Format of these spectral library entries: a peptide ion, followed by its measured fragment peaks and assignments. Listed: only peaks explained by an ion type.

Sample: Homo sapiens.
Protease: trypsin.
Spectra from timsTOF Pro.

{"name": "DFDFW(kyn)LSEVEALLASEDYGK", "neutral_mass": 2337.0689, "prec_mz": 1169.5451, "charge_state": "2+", "masses": [235.109, 367.199, 378.133, 453.179, 482.225, 525.202, 611.266, 698.305, 715.275, 769.337, 810.348, 828.357, 882.422, 897.371, 915.388, 995.510, 1026.408, 1044.422, 1066.545, 1125.487, 1126.489, 1143.508, 1161.033, 1195.584, 1196.584, 1272.532, 1294.652, 1423.689, 1510.741], "heights": [10, 15, 50, 6, 28, 27, 26, 90, 47, 100, 29, 97, 62, 12, 13, 36, 9, 23, 30, 7, 8, 9, 13, 39, 45, 9, 15, 15, 11], "ion": ["a2", "y3", "b3", "int. DFW(kyn)", "y4", "b4", "y5", "y6", "b5", "y7", "b6-H2O", "b6", "y8", "b7-H2O", "b7", "y9", "b8-H2O", "b8", "y10", "b9-H2O", "b9-H2O iso1", "b9", "p-NH3^2", "y11", "y11 iso1", "b10", "y12", "y13", "y14"]}
Confidence: 90%

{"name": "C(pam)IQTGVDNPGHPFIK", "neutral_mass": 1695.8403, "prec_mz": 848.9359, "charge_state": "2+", "masses": [245.130, 260.145, 288.140, 388.207, 416.197, 489.246, 504.319, 517.245, 574.265, 632.828, 641.339, 673.337, 696.355, 696.856, 705.363, 761.902, 788.357, 795.450, 840.423, 884.404, 892.472, 902.406, 909.497, 1024.525, 1123.581, 1180.609, 1193.537, 1281.657, 1392.698, 1409.713], "heights": [8, 55, 29, 11, 25, 6, 100, 20, 8, 6, 12, 24, 7, 42, 35, 11, 8, 94, 27, 6, 9, 7, 24, 45, 14, 56, 31, 50, 12, 27], "ion": ["int. PF", "a2", "b2", "a3", "b3", "a4", "y4", "b4", "b5", "y12-NH3^2", "y12^2", "b6", "y13-H2O^2", "y13-NH3^2", "y13^2", "y14^2", "b7", "y7", "p-NH3^2", "b8-H2O", "y8-NH3", "b8", "y8", "y9", "y10", "y11", "b11", "y12", "y13-NH3", "y13"]}
Confidence: 99%

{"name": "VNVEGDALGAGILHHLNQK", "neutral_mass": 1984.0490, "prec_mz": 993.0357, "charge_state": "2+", "masses": [389.213, 442.227, 499.248, 594.342, 596.268, 614.289, 639.356, 668.286, 685.318, 772.428, 776.422, 781.366, 836.941, 837.446, 855.418, 886.489, 943.506, 984.520, 985.019, 1059.608, 1283.738, 1300.744], "heights": [88, 74, 44, 88, 36, 37, 39, 94, 43, 42, 61, 56, 39, 76, 39, 51, 39, 52, 100, 95, 36, 56], "ion": ["y3", "b4", "b5", "y11^2", "b6-H2O", "b6", "y5", "b7-NH3", "b7", "y15^2", "y6", "b8-NH3", "y16^2", "y16^2 iso1", "b9", "y17^2", "y18^2", "p-NH3^2", "p-NH3^2 iso1", "y9", "y12-NH3", "y12"]}
Confidence: 99%

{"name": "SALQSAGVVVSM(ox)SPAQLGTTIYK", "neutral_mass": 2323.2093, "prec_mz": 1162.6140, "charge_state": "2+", "masses": [313.190, 315.165, 327.205, 400.221, 423.261, 469.244, 470.218, 487.250, 530.292, 540.286, 558.294, 615.313, 682.376, 696.363, 714.380, 795.439, 795.466, 797.401, 813.446, 894.500, 912.516, 923.508, 999.555, 1027.050, 1083.594, 1091.602, 1128.571, 1178.644, 1325.659, 1412.710, 1511.774, 1512.738, 1610.831], "heights": [9, 8, 6, 29, 14, 7, 9, 13, 6, 20, 39, 29, 47, 16, 100, 22, 12, 9, 72, 6, 57, 14, 8, 7, 9, 31, 8, 37, 7, 53, 23, 12, 11], "ion": ["int. ALQ", "int. SAGV", "int. AGVV", "b4", "y3", "b5-H2O", "b5-NH3", "b5", "a6", "b6-H2O", "b6", "b7", "y6", "b8-H2O", "b8", "b9-H2O", "y7", "y15-NH3^2", "b9", "b10-H2O", "b10", "y8", "b11", "y20^2", "y21^2", "y10", "b12-H2O", "y11", "y12", "y13", "y14", "b16-NH3", "y15"]}
Confidence: 99%